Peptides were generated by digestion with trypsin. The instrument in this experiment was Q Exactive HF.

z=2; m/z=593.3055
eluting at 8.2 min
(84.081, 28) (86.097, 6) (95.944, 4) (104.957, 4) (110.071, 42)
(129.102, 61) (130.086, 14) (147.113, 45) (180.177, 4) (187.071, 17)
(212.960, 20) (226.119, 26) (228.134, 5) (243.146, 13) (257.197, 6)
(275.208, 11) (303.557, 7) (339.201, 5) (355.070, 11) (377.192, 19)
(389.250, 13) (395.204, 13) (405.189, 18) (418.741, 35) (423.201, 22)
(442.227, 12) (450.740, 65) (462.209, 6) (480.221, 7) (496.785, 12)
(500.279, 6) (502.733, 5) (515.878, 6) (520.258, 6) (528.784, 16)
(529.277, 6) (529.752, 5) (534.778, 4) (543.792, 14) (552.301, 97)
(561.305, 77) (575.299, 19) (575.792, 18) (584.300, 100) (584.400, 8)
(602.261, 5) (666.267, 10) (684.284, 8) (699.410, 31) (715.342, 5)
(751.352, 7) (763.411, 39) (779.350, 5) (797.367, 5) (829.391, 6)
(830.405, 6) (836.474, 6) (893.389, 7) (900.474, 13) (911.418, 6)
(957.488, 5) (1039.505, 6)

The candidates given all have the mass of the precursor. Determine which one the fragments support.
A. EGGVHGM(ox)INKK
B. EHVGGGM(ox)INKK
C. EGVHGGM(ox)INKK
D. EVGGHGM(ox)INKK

Choice C, EGVHGGM(ox)INKK.

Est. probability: 99%
Fragment matches: 147.113 y1 | 275.208 y2 | 389.250 y3 | 763.411 y7 | 900.474 y8 | 450.740 y8^2 | 500.279 y9^2 | 528.784 y10^2 | 187.071 b2 | 423.201 b4 | 480.221 b5 | 684.284 b7 | 797.367 b8 | 911.418 b9 | 1039.505 b10 | 520.258 b10^2 | 129.102 y1-H2O | 130.086 y1-NH3 | 257.197 y2-H2O | 836.474 y8-CH4SO | 418.741 y8-CH4SO^2 | 442.227 y8-NH3^2 | 496.785 y10-CH4SO^2 | 405.189 b4-H2O | 462.209 b5-H2O | 666.267 b7-H2O | 779.350 b8-H2O | 893.389 b9-H2O | 395.204 a4 | 561.305 prec-CH4SO^2 | 584.300 prec-H2O^2 | 228.134 internal IN | 243.146 internal NK | 84.081 immonium K-NH3 | 86.097 immonium L/I | 110.071 immonium H